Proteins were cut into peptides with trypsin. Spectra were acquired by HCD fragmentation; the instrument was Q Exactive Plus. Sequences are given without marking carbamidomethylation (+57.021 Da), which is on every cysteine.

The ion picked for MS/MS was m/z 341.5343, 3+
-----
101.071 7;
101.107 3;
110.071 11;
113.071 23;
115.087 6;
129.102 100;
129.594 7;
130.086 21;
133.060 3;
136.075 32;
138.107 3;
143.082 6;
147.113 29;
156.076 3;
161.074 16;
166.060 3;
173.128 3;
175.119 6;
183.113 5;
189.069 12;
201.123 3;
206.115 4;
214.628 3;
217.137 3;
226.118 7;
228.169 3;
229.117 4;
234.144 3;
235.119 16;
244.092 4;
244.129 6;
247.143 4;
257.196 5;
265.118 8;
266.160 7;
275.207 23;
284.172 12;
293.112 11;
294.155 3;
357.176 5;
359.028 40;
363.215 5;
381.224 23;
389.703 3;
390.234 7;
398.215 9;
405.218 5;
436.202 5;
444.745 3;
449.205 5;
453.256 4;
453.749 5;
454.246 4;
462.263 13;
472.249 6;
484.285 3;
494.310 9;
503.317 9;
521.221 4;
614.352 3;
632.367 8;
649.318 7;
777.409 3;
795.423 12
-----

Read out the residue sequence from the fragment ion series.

The 3+ precursor at m/z 341.5343 corresponds to a neutral mass of 1021.581 Da.

Take water plus a proton (19.018) as the start and read the y series from the C-terminus:
y1 147.113: +128.095 = K
y2 275.207: +128.094 = K
y3 390.234: +115.027 = D
y4 503.317: +113.083 = L/I
y5 632.367: +129.050 = E
y6 795.423: +163.056 = Y
Step from the last y ion to MH+: 227.17 = possibly K + V

From these steps alone: [227.17 Da]YELDKK. I and L are not distinguished.

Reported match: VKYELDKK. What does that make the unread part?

227.17 Da is VK, whose residues add up to 227.163.
Whole peptide: calculated 1021.581 Da, measured 1021.581.

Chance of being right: 99%
Peak assignments: 101.11 imm K | 129.10 y1-H2O | 129.59 y2-NH3^2 | 130.09 y1-NH3 | 136.08 imm Y | 138.11 y2^2 | 147.11 y1 | 228.17 b2 | 257.20 y2-H2O | 275.21 y2 | 389.70 y6-NH3^2 | 390.23 y3 | 398.22 y6^2 | 453.26 y7-H2O^2 | 453.75 y7-NH3^2 | 462.26 y7^2 | 503.32 y4 | 521.22 YELD internal | 614.35 y5-H2O | 632.37 y5 | 777.41 y6-H2O | 795.42 y6